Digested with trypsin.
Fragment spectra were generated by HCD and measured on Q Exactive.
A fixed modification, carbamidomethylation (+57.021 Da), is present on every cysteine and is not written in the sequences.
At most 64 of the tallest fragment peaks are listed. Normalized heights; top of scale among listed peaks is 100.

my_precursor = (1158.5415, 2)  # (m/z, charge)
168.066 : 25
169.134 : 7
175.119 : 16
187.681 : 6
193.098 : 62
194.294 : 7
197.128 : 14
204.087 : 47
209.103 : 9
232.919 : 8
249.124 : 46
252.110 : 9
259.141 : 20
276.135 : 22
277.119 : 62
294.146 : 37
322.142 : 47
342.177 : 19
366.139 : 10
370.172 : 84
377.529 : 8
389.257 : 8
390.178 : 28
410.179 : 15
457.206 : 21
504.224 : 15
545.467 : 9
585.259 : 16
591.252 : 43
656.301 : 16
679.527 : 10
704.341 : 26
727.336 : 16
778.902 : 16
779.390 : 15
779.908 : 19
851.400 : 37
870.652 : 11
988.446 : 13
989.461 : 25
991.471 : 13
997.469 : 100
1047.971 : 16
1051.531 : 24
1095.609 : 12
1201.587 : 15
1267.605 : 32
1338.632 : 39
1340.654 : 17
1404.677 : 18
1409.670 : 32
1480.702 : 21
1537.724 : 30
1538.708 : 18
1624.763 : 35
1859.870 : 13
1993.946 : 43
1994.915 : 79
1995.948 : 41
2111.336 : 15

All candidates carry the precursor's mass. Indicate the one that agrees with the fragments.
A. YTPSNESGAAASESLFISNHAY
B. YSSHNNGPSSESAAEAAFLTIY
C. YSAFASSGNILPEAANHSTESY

A, YTPSNESGAAASESLFISNHAY.

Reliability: probable, 90%
Assignments: 390.178 (y3), 410.179 (internal SNHA), 504.224 (y4), 591.252 (y5), 704.341 (y6), 851.400 (y7), 1051.531 (y9), 1267.605 (y11), 1338.632 (y12), 1409.670 (y13), 1480.702 (y14), 1537.724 (y15), 1624.763 (y16)